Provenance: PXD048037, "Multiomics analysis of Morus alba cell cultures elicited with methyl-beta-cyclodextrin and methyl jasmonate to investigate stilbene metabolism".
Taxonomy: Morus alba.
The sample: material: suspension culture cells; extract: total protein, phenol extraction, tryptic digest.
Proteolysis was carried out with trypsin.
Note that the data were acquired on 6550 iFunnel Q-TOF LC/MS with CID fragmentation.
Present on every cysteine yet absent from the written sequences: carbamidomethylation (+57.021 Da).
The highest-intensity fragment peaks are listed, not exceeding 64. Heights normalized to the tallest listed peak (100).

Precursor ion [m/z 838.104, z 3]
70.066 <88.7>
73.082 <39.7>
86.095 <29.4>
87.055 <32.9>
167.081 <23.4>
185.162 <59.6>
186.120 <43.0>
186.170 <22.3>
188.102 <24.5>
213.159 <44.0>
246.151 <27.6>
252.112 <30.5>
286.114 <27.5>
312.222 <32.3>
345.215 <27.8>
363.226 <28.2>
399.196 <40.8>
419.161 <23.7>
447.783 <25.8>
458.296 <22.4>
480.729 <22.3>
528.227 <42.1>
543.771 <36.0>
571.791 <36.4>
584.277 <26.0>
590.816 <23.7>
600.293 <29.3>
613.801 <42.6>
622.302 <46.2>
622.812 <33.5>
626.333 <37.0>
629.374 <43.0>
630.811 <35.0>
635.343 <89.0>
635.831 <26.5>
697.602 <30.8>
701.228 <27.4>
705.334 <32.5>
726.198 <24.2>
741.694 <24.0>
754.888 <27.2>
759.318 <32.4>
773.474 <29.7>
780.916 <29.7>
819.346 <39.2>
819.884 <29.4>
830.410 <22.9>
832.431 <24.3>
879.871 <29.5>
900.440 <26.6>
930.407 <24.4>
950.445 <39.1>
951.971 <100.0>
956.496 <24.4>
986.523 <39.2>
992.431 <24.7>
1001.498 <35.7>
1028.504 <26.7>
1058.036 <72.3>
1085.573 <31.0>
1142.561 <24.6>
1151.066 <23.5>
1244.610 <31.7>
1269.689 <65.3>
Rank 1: VIVSSHNYQNTPSVEDLGNLVAR (highly likely, 90%)
Mods: none; Calculated mass: 2511.2718 Da; Bonds covered: 10 of 22; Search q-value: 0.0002; Protein match: Bifunctional 3-dehydroquinate dehydratase/shikimate dehydrogenase (L484_006716, W9RA22); Location: 109-131; Precursor neutral mass: 2511.290 Da; Stretches of unproven order: V1-I2, S4-Y8, P12-S13, E15-L17, G18-V21, A22-R23
Fragment assignments:
ion	m/z
y12++	635.343
imm P	70.066
y12+	1269.689
a2+	185.162
b11++	622.302
b2+	213.159
y6+	629.374
b11-NH3++	613.801
PSVED internal	528.227
y9+	986.523
y12-H2O++	626.333
b10++	571.791
imm N	87.055
b13-H2O++	705.334
b3+	312.222
y10+	1085.573
imm L/I	86.095
b15-NH3++	819.884
y7-NH3++	363.226
y2+	246.151
b14-H2O++	754.888
b9+	1028.504
b8+	900.440
b10+	1142.561
prec-NH3+++	832.431